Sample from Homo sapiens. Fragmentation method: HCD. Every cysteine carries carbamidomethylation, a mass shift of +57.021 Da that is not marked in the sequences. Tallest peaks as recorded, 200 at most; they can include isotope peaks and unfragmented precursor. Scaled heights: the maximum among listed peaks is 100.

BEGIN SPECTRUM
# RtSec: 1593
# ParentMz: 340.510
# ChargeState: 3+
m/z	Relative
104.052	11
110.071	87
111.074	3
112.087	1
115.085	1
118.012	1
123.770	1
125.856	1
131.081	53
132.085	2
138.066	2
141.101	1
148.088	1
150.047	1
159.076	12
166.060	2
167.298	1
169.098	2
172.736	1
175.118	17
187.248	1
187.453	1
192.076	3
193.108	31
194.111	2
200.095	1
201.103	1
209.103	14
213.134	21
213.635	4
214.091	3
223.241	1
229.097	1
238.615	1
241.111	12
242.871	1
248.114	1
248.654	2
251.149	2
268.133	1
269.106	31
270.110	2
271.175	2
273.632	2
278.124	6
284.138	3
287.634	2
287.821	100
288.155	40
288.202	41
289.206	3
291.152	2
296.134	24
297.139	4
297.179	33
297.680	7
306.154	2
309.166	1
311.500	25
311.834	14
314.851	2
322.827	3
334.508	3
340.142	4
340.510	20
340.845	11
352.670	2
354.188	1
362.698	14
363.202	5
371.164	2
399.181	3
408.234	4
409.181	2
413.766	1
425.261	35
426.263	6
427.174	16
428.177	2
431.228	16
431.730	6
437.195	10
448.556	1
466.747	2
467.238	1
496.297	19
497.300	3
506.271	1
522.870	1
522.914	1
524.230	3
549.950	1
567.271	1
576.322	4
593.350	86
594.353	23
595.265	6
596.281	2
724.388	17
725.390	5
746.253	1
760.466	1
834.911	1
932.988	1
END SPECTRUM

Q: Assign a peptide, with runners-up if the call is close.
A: SAHMPAHLR [0.99]

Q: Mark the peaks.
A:
* 104.052 = imm M
* 110.071 = imm H
* 111.074 = imm H iso1
* 112.087 = imm R-NH3
* 131.081 = a2
* 132.085 = a2 iso1
* 141.101 = internal PA-CO
* 159.076 = b2
* 169.098 = internal PA
* 175.118 = y1
* 209.103 = internal AH
* 213.134 = y3(2+)
* 213.635 = y3(2+) iso1
* 214.091 = b4(2+)
* 241.111 = internal HM-CO
* 248.654 = y4(2+)
* 251.149 = internal HL
* 269.106 = internal HM
* 270.110 = internal HM iso1
* 271.175 = y2-NH3
* 278.124 = b3-H2O
* 287.821 = y7(3+)
* 288.155 = y7(3+) iso1
* 288.202 = y2
* 289.206 = y2 iso1
* 296.134 = b3
* 297.139 = b3 iso1
* 297.179 = y5(2+)
* 297.680 = y5(2+) iso1
* 306.154 = internal PAH
* 311.500 = y8(3+)
* 311.834 = y8(3+) iso1
* 334.508 = prec-H2O(3+)
* 340.142 = internal AHM
* 340.510 = prec(3+)
* 340.845 = prec(3+) iso1
* 354.188 = y6-NH3(2+)
* 362.698 = y6(2+)
* 363.202 = y6(2+) iso1
* 399.181 = a4
* 408.234 = y3-NH3
* 425.261 = y3
* 426.263 = y3 iso1
* 427.174 = b4
* 428.177 = b4 iso1
* 431.228 = y7(2+)
* 431.730 = y7(2+) iso1
* 437.195 = internal AHMP
* 466.747 = y8(2+)
* 496.297 = y4
* 497.300 = y4 iso1
* 524.230 = b5
* 567.271 = a6
* 576.322 = y5-NH3
* 593.350 = y5
* 594.353 = y5 iso1
* 595.265 = b6
* 724.388 = y6
* 725.390 = y6 iso1